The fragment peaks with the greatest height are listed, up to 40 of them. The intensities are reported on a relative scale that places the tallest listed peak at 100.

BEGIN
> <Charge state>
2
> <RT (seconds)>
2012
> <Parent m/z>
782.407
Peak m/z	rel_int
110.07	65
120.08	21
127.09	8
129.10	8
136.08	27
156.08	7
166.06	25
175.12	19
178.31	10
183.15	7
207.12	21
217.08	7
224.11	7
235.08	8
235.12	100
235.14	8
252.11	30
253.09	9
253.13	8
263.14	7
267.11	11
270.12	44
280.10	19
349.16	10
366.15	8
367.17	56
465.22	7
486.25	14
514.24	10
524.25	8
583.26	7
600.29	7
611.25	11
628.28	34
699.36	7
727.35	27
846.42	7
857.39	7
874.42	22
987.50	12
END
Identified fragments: 270.12 = y2+; 367.17 = y3+; 263.14 = b2+; 514.24 = b4+; 628.28 = b5+; 727.35 = b6+; 874.42 = b7+; 987.50 = b8+; 252.11 = y2-H2O+; 253.09 = y2-NH3+; 349.16 = y3-H2O+; 611.25 = b5-NH3+; 857.39 = b7-NH3+; 235.14 = a2+; 486.25 = a4+; 600.29 = a5+; 699.36 = a6+; 846.42 = a7+; 207.12 = int(PH-CO); 235.12 = int(PH); 366.15 = int(NHN); 465.22 = int(NHNV); 110.07 = imm. H; 120.08 = imm. F; 136.08 = imm. Y
Potential peptides:
* VYNHNVFIPIPHN [99%]
Modified residues: none
Formula: C74H106N20O18
Share of listed intensity explained: 78%
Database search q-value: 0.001
Neutral mass: 1562.799 Da

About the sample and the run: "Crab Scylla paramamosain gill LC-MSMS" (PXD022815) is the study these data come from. The sample was obtained from Scylla paramamosain. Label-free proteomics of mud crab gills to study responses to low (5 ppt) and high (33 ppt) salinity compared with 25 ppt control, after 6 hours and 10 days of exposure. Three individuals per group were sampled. Proteolysis was carried out with trypsin. Fragment spectra were generated by HCD and measured on Orbitrap Fusion Lumos.